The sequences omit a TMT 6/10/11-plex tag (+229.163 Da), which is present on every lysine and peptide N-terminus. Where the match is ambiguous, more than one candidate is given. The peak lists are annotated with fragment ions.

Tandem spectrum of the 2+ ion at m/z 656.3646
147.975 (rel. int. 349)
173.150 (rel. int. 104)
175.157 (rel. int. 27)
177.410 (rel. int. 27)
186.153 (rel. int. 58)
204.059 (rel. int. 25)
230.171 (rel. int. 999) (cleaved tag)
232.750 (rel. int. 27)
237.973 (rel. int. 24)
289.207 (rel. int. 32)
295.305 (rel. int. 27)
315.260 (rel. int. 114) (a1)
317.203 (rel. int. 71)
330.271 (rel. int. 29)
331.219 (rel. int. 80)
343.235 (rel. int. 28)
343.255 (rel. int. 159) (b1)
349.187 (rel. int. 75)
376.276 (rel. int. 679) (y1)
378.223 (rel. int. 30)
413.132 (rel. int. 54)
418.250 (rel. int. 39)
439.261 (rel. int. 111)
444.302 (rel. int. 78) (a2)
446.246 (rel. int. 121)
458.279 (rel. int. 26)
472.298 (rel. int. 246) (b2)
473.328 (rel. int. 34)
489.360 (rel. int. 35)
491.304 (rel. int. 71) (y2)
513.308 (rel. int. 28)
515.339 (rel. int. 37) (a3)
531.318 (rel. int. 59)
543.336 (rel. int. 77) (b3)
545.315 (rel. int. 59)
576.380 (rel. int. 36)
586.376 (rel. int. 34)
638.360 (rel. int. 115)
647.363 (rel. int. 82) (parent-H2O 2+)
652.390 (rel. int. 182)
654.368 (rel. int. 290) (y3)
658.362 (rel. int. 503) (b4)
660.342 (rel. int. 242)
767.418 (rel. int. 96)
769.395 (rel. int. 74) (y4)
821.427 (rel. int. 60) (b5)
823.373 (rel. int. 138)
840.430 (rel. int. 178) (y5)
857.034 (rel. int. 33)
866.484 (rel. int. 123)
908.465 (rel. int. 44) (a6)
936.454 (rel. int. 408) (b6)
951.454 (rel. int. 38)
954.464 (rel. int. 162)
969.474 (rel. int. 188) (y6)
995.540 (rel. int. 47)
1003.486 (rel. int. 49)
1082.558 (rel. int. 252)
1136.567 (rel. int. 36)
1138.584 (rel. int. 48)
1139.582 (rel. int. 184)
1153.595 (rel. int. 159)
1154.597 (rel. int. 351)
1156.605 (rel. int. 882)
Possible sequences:
1) LEADYDK - near certain
Mods: only the fixed ones | Chemical formula: C53[13C]8H96N10[15N]2O19 | Theoretical neutral mass: 1310.7124 Da | Share of listed intensity explained: 47% | Backbone bonds with an ion: 6 of 6 | Source protein: Regulator of nonsense transcripts 1 (UPF1, A0A8C0RKR0)

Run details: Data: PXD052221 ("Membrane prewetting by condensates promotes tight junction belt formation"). The sample was prepared from Canis lupus familiaris. Sample conditions: strain: MDCK-II. Proteins were digested with trypsin. Instrument for these spectra: Orbitrap Fusion Lumos.